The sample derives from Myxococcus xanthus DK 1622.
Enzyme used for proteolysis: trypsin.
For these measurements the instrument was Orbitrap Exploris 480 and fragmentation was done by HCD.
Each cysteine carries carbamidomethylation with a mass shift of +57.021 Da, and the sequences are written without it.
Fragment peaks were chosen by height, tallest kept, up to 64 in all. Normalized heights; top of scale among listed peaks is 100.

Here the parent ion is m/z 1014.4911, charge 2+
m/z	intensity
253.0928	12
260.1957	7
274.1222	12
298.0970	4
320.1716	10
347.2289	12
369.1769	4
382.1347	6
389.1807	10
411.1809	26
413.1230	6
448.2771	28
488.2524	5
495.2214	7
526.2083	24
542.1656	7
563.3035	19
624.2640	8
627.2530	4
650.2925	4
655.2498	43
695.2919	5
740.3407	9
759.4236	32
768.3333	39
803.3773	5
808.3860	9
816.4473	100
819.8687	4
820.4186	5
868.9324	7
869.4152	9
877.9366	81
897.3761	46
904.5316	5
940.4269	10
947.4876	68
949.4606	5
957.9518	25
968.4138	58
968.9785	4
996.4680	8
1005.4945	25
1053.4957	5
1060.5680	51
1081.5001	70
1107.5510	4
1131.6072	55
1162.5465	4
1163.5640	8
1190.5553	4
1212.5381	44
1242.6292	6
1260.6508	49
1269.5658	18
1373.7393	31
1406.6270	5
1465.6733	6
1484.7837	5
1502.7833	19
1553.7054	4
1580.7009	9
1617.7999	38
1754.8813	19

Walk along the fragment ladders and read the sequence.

At charge 2+, a precursor m/z of 1014.4911 gives a neutral mass of 2026.968 Da.

y ions: C-terminus first, starting mass water plus a proton (19.018):
y2 260.1957: +241.1779 = a gap that could be K + L/I
y3 347.2289: +87.0332 = S
y4 448.2771: +101.0482 = T
y5 563.3035: +115.0264 = D
y7 759.4236: +196.1201 = a gap that could be P + V
y8 816.4473: +57.0237 = G
y9 947.4876: +131.0403 = M
y10 1060.5680: +113.0804 = L/I
y11 1131.6072: +71.0392 = A
y12 1260.6508: +129.0436 = E
y13 1373.7393: +113.0885 = L/I
y14 1502.7833: +129.0440 = E
y15 1617.7999: +115.0166 = D
The last y ion falls 410.18 short of MH+, which corresponds to an unassigned stretch

b-ion ladder, read starting at the N-terminus, from a single proton (1.007):
b2 274.1222: +273.1149 = a gap that could be C(+57.02) + L/I, or S + W
b3 411.1809: +137.0587 = H
b4 526.2083: +115.0274 = D
b5 655.2498: +129.0415 = E
b6 768.3333: +113.0835 = L/I
b7 897.3761: +129.0428 = E
b8 968.4138: +71.0377 = A
b9 1081.5001: +113.0863 = L/I
b10 1212.5381: +131.0380 = M
b11 1269.5658: +57.0277 = G
b13 1465.6733: +196.1075 = a gap that could be P + V
b14 1580.7009: +115.0276 = D

The steps fix [gap 273.1149]HDELEALMG[gap 196.1075]DTS[gap 241.1779], where a mass stands for residues that they leave open. Read L as L or I.

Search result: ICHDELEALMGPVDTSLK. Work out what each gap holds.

273.1149 Da is IC[+57.0215], whose residues add up to 273.115.
196.1075 Da is PV, whose residues add up to 196.121.
241.1779 Da is LK, whose residues add up to 241.179.
Its calculated mass is 2026.970 Da, and the precursor gives 2026.968.

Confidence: 99%
Peak assignments:
816.45 y8
877.94 y16^2
1081.50 b9
947.49 y9
968.41 b8
1131.61 y11
1060.57 y10
1260.65 y12
897.38 b7
1212.54 b10
655.25 b5
768.33 b6
1617.80 y15
759.42 y7
1373.74 y13
448.28 y4
411.18 b3
957.95 y17^2
1005.49 p-H2O^2
526.21 b4
1502.78 y14
563.30 y5
1269.57 b11
253.09 int. HD
347.23 y3
274.12 b2
869.42 y16-NH3^2
1580.70 b14
740.34 a6
868.93 y16-H2O^2
542.17 int. CHDE
260.20 y2
495.22 int. HDEL
382.13 int. HDE
413.12 int. CHD
1242.63 y12-H2O
1465.67 b13
298.10 int. CH
369.18 int. GPVD
627.25 a5